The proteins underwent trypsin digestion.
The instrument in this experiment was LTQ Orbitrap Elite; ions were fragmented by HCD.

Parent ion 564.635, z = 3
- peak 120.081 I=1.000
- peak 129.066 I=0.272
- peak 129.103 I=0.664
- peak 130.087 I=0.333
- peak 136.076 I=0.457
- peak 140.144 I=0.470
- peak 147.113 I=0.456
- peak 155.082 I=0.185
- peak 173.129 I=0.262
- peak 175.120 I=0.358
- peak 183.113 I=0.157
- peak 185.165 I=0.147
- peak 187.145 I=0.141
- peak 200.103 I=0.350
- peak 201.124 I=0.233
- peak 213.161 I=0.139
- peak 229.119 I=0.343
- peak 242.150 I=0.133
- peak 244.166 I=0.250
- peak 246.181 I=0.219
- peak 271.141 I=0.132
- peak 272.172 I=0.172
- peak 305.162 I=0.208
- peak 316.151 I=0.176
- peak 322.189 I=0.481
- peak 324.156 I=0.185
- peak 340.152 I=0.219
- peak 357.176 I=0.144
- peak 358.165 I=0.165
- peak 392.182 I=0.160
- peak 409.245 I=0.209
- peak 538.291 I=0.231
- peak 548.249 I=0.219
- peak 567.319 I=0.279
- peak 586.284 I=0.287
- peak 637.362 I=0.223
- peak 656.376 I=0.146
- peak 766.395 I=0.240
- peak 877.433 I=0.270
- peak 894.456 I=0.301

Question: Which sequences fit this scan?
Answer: AGAASLDVIQEVEYVK (99%)

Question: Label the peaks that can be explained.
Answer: {"129.066": "b2", "129.103": "y1-H2O", "130.087": "y1-NH3", "136.076": "imm. Y", "147.113": "y1", "200.103": "b3", "246.181": "y2", "271.141": "b4", "316.151": "int SLD", "357.176": "int QEV", "392.182": "int VEY", "409.245": "y3", "538.291": "y4", "586.284": "b7", "637.362": "y5", "766.395": "y6", "877.433": "y7-NH3", "894.456": "y7"}

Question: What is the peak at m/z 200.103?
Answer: Peak at m/z 200.103, assigned b3: the first 3 residues (AGA), charge 1+.

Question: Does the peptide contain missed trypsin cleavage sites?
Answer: No, none.

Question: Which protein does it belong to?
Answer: Probable ATP-dependent RNA helicase DDX41 (DDX41, Q9UJV9), residues 401 to 416.